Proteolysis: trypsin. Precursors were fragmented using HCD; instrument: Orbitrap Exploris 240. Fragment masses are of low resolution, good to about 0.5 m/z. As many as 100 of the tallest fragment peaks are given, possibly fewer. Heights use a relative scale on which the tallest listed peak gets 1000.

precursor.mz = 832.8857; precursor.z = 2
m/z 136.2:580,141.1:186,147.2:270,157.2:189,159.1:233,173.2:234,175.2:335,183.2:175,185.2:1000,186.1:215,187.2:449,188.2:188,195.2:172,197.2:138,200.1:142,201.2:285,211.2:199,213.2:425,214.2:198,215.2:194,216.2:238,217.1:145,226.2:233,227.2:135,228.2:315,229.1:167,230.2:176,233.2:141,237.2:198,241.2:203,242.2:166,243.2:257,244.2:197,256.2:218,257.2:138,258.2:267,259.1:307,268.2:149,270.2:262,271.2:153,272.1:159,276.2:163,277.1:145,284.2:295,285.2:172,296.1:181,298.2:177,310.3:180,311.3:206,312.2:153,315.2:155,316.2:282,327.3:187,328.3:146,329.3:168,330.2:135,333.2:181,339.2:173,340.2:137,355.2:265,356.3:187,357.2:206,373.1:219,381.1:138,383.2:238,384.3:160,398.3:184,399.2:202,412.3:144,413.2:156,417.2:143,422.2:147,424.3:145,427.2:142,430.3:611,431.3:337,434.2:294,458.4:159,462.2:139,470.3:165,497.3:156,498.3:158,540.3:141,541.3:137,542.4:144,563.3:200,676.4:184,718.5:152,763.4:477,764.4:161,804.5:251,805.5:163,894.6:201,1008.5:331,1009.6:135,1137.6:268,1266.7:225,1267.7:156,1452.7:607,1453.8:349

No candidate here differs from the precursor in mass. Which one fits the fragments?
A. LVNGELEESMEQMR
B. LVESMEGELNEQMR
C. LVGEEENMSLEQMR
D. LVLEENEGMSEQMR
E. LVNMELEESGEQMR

Option C.

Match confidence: very high
Fragment matches: 157.2 = y1-18, 175.2 = y1, 185.2 = a2, 195.2 = b2-18, 213.2 = b2, 270.2 = b3, 399.2 = b4, 417.2 = y3-17, 434.2 = y3, 563.3 = y4, 676.4 = y5, 763.4 = y6, 764.4 = y6 isotope, 894.6 = y7, 1008.5 = y8, 1009.6 = y8 isotope, 1137.6 = y9, 1266.7 = y10, 1267.7 = y10 isotope, 1452.7 = y12, 1453.8 = y12 isotope